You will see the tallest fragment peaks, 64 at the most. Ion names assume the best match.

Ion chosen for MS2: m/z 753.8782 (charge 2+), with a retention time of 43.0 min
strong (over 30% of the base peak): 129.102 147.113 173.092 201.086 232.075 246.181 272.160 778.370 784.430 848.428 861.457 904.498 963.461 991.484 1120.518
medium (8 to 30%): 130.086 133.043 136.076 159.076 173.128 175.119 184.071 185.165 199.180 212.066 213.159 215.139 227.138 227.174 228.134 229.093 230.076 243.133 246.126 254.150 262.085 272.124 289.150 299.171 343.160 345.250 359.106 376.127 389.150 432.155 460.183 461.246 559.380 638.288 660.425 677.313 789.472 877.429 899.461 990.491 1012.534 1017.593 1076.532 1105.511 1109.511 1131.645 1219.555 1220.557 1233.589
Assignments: 147.113 y1 | 904.498 y8 | 246.181 y2 | 129.102 y1-H2O | 229.093 b2 | 130.086 y1-NH3 | 345.250 y3 | 789.472 y7 | 212.066 b2-NH3 | 660.425 y6 | 359.106 b3-NH3 | 376.127 b3 | 559.380 y5
Candidate: NNM[+15.9949]NLDETTLVVK, probability 99%
PTMs: oxidation on M3 | Chemical formula: C62H107N17O24S | Calculated mass: 1505.7396 Da | Mass error: +1.5 ppm | Explained intensity: 20% | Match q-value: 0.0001 | Organism: Phaeocystis antarctica | Measured neutral mass: 1505.742 Da | Stretches of unproven order: N4-L5, T9-L10

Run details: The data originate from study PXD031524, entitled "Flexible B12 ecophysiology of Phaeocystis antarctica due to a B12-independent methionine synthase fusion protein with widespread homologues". The material is from Phaeocystis antarctica. The protease used was trypsin. Source instrument: Q Exactive.